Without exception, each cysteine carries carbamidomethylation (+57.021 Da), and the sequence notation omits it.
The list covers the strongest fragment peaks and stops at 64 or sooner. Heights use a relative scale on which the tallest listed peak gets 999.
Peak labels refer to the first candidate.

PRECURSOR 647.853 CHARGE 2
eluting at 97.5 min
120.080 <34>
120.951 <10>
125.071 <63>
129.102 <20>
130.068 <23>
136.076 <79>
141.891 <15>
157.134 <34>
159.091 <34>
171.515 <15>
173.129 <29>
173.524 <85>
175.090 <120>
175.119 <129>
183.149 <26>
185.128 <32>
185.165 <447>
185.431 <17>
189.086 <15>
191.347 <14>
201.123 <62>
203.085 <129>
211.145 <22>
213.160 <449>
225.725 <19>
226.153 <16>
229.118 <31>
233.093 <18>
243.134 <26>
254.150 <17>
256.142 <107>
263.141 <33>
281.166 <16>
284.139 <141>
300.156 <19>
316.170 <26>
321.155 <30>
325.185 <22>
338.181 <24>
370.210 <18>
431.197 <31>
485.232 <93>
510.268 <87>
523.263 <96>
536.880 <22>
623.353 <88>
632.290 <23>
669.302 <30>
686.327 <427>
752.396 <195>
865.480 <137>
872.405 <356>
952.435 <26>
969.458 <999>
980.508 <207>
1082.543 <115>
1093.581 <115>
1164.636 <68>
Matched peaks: y1 = 175.119; y2 = 338.181; y4 = 523.263; y5 = 686.327; y6 = 872.405; y7 = 969.458; y7 2+ = 485.232; y8 = 1082.543; b2 = 213.160; y2-NH3 = 321.155; y5-NH3 = 669.302; y7-NH3 = 952.435; a2 = 185.165; int(LP-CO) = 183.149; int(LP) = 211.145; int(PW-CO) = 256.142; int(PW) = 284.139; imm Y = 136.076; imm W = 159.091
Assignment: VLLPWYNAYR - confident, 99%
PTMs: none
Monoisotopic mass: 1293.6870 Da
Share of listed intensity explained: 65%
Bond coverage: 7 of 9
From protein: Isoleucine--tRNA ligase, cytoplasmic (IARS1, P41252)
Organism: Homo sapiens
Neutral mass: 1293.691 Da
Residues whose order the peaks leave open: V1-L2, N7-A8

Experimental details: The origin of the sample is Homo sapiens. Experimental condition: strain: HCA2-hTert; material: primary fibroblasts; genotype: ATG5 knockout; treatment: heavy SILAC labeling (13C6 Arg, 13C6 Lys); time: 0 days of labeling; medium: SILAC MEM with 15% dialyzed FBS; setting: confluent quiescent culture. Frag. method: HCD.